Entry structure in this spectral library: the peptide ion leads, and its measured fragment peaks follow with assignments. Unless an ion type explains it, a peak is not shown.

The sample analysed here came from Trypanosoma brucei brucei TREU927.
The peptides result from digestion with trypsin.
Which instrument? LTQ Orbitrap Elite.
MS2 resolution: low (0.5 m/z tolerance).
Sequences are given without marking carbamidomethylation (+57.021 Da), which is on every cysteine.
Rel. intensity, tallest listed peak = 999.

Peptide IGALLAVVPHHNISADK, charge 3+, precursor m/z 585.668
1. [171.15, 38] = b(2)+
2. [242.15, 129] = b(3)+
3. [327.21, 120] = a(4)+
4. [355.27, 154] = b(4)+
5. [356.38, 34] = b(4)+ iso1
6. [440.37, 105] = a(5)+
7. [461.48, 34] = y(8)++
8. [468.34, 144] = b(5)+
9. [469.19, 32] = b(5)+ iso1
10. [509.75, 142] = y(9)++
11. [539.46, 70] = b(6)+
12. [554.88, 26] = b(11)++
13. [559.43, 199] = y(10)++
14. [608.98, 381] = y(11)++
15. [638.54, 53] = b(7)+
16. [639.36, 15] = b(7)+ iso1
17. [644.57, 971] = y(12)++
18. [701.12, 999] = y(13)++
19. [737.53, 21] = b(8)+
20. [757.60, 311] = y(14)++
21. [793.16, 358] = y(15)++
22. [821.69, 433] = y(16)++
23. [1018.58, 30] = y(9)+
How sure: very strong

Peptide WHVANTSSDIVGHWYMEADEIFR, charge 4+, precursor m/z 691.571
1. [435.29, 321] = y(3)+
2. [494.37, 240] = b(4)+
3. [505.86, 199] = y(8)++
4. [556.59, 129] = b(10)++
5. [564.21, 128] = y(4)+
6. [672.30, 337] = b(17)+++
7. [679.38, 627] = y(5)+
8. [750.47, 407] = y(6)+
9. [777.29, 549] = y(12)++ or b(20)+++
10. [795.94, 384] = b(14)++
11. [827.21, 241] = y(13)++
12. [877.34, 999] = b(15)++
13. [879.53, 150] = y(7)+
14. [941.34, 129] = y(15)++
15. [943.05, 671] = b(16)++
16. [1043.06, 145] = b(18)++
17. [1165.22, 290] = b(20)++
How sure: very strong

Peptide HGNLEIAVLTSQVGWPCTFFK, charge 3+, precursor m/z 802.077
1. [441.34, 185] = y(3)+
2. [474.47, 154] = b(9)++
3. [493.37, 192] = y(7)++
4. [524.88, 137] = b(10)++
5. [542.46, 255] = y(4)+
6. [664.42, 116] = b(6)+
7. [682.14, 999] = b(13)++
8. [702.60, 119] = y(5)+
9. [710.47, 326] = b(14)++
10. [729.69, 216] = y(12)++
11. [735.48, 149] = b(7)+
12. [785.74, 328] = y(13)++
13. [834.64, 289] = b(8)+
14. [871.37, 203] = y(15)++
15. [947.72, 251] = b(9)+
16. [948.59, 161] = b(9)+ iso1
17. [985.54, 455] = y(7)+
18. [986.52, 217] = y(7)+ iso1
19. [1042.65, 917] = y(8)+
20. [1043.58, 310] = y(8)+ iso1
21. [1056.26, 225] = b(19)++
22. [1129.93, 134] = b(20)++
23. [1141.68, 168] = y(9)+
24. [1263.82, 111] = b(12)+
How sure: very strong

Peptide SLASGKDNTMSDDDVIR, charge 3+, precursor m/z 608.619
1. [173.15, 31] = a(2)+
2. [201.08, 63] = b(2)+
3. [438.00, 39] = b(9)++
4. [475.75, 45] = y(8)++
5. [503.38, 45] = b(10)++
6. [617.51, 41] = y(5)+
7. [661.96, 30] = b(13)++
8. [732.39, 78] = y(6)+
9. [733.62, 141] = y(13)++
10. [769.02, 35] = b(15)++
11. [777.02, 185] = y(14)++
12. [803.60, 263] = y(15)-H2O++
13. [812.59, 999] = y(15)++
14. [819.43, 213] = y(7)+
15. [820.51, 46] = y(7)+ iso1
16. [874.40, 48] = b(9)+
17. [875.28, 23] = b(9)+ iso1
How sure: very strong

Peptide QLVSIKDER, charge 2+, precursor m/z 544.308
1. [175.03, 58] = y(1)+
2. [304.11, 474] = y(2)+
3. [423.70, 20] = y(7)++
4. [529.41, 26] = y(4)-H2O+
5. [535.55, 999] = precursor-H2O++
6. [536.28, 158] = precursor-NH3++
7. [747.44, 42] = y(6)+
8. [766.50, 43] = b(7)-H2O+
9. [767.47, 151] = b(7)-NH3+
10. [768.43, 57] = b(7)-NH3+ iso1
11. [784.46, 158] = b(7)+
12. [785.48, 46] = b(7)+ iso1
13. [846.54, 39] = y(7)+
14. [847.47, 18] = y(7)+ iso1
How sure: strong

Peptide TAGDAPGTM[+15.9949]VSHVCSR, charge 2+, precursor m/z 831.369
1. [398.19, 69] = b(5)-H2O+
2. [416.22, 77] = b(5)+
3. [422.21, 119] = y(3)+
4. [503.37, 43] = y(4)-H2O+
5. [521.24, 128] = y(4)+
6. [614.89, 102] = y(11)-H2O++
7. [623.94, 999] = y(11)++
8. [658.45, 130] = y(5)+
9. [659.48, 733] = y(12)++
10. [745.39, 404] = y(6)+
11. [746.32, 124] = y(6)+ iso1
12. [822.26, 481] = precursor-H2O++
13. [844.51, 90] = y(7)+
14. [1141.63, 50] = b(12)+
15. [1149.64, 60] = y(10)+
16. [1240.64, 74] = b(13)+
17. [1241.64, 36] = b(13)+ iso1
18. [1246.68, 280] = y(11)+
19. [1247.65, 157] = y(11)+ iso1
How sure: very strong